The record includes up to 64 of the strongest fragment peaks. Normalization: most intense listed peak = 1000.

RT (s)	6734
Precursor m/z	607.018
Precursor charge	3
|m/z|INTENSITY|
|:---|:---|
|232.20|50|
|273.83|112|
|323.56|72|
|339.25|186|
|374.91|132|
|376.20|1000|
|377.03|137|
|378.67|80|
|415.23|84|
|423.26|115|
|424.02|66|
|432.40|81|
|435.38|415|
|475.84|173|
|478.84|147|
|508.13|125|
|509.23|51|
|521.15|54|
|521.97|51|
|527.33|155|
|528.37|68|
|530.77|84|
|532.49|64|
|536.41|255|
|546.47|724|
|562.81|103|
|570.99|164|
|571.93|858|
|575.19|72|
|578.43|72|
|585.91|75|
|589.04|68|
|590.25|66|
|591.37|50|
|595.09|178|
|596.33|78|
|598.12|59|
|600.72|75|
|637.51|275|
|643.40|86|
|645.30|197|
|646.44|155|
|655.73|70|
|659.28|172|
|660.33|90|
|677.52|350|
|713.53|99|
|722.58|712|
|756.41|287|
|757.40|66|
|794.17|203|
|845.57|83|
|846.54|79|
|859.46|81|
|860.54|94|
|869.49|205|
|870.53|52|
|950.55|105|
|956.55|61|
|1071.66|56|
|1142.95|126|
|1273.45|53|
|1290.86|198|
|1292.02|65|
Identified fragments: y1 at 376.20; b9²⁺ at 571.93; y2 at 546.47; b11²⁺ at 722.58; b6²⁺ at 435.38; y3 at 677.52; b5 at 756.41; b8²⁺ at 536.41; b6 at 869.49; y9 at 1290.86; y3²⁺ at 339.25; y6²⁺ at 475.84; b8-H2O²⁺ at 527.33; b7²⁺ at 478.84; y1 iso1 at 377.03; y4²⁺ at 374.91; y2²⁺ at 273.83; y6 at 950.55; b9-H2O²⁺ at 562.81; b11-H2O²⁺ at 713.53; b4 at 643.40; y5-H2O at 845.57; y5²⁺ at 432.40; y8²⁺ at 589.04; b5 iso1 at 757.40; y9 iso1 at 1292.02; y7²⁺ at 532.49; b7 at 956.55; b8 at 1071.66; b6 iso1 at 870.53
Best match: [+229.1629]-EIGNIISDAMK[+42.0106]K[+229.1629] - 0.99
Mods: a TMT 6/10/11-plex tag on the N-terminus, acetylation on K11 and a TMT 6/10/11-plex tag on K12 | Elemental formula: C74[13C]8H141N17[15N]2O24S | Theoretical neutral mass: 1818.0327 Da | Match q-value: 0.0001 | From protein: 60 kDa heat shock protein, mitochondrial (HSPD1, P10809) | Residues: 181-192 | Organism: Homo sapiens | Order not fixed by the main ion series: E1-G3

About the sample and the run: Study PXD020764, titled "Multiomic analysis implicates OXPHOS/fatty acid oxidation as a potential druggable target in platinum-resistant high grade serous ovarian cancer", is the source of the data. Source species: Homo sapiens. Sample conditions: material: cells; health: high grade serous ovarian cancer; extract: acetyl-lysine peptide enrichment (acetylome); multiplexed conditions: cell line pairs (platinum-sensitive and resistant), carboplatin 8 h, 24 h or vehicle, plus bridge channel. Enzyme used for proteolysis: trypsin. Instrument = Orbitrap Fusion; fragmentation = CID. Fragments were measured at unit resolution, so match them within 0.5 m/z.